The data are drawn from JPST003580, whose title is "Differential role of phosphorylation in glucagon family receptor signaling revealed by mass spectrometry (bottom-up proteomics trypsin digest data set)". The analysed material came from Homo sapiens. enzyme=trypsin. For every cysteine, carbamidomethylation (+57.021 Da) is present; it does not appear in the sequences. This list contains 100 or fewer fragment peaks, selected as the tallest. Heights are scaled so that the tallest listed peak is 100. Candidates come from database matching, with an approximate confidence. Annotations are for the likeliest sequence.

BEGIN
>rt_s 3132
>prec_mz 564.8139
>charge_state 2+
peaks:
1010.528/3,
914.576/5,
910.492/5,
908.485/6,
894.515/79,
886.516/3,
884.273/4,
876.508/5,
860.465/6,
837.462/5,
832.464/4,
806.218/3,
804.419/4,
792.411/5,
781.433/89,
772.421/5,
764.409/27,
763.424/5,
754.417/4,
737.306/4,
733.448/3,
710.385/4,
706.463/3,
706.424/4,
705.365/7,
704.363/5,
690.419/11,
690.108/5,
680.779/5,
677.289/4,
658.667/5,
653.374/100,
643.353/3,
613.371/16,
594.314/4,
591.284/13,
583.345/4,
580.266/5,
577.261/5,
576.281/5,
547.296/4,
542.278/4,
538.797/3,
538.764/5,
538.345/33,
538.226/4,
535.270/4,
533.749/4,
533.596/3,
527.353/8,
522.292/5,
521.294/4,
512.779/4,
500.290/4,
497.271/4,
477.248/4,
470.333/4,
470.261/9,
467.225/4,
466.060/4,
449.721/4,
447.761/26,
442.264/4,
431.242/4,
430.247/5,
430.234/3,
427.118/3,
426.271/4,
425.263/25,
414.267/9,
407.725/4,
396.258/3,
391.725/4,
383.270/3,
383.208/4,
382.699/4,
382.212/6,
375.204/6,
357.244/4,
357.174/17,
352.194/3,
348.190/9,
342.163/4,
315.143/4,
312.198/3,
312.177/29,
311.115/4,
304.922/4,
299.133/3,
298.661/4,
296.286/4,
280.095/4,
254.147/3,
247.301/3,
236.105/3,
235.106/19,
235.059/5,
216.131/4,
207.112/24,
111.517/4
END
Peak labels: 207.11: a2; 235.11: b2; 312.18: y2; 348.19: b3; 357.17: int. LQD; 382.21: y6-H2O 2+; 425.26: y3; 447.76: y7 2+; 470.26: int. LQDL; 512.78: y8-NH3 2+; 521.29: y8 2+; 538.35: y4; 591.28: b5; 653.37: y5; 704.36: b6; 763.42: y6-H2O; 764.41: y6-NH3; 781.43: y6; 876.51: y7-H2O; 894.52: y7
Best match: SFLQDLIHR
Chance of being right: 0.99
Formula: C51H81N15O14; Calculated mass: 1127.6087 Da; Error: +4.0 ppm; Explained intensity: 60%; Cleavages seen: 7 of 8; From protein: Metal cation symporter ZIP14 (SLC39A14, Q15043); Protein positions: 42-50; Taxon: Homo sapiens; Termini: one end was not made by the enzyme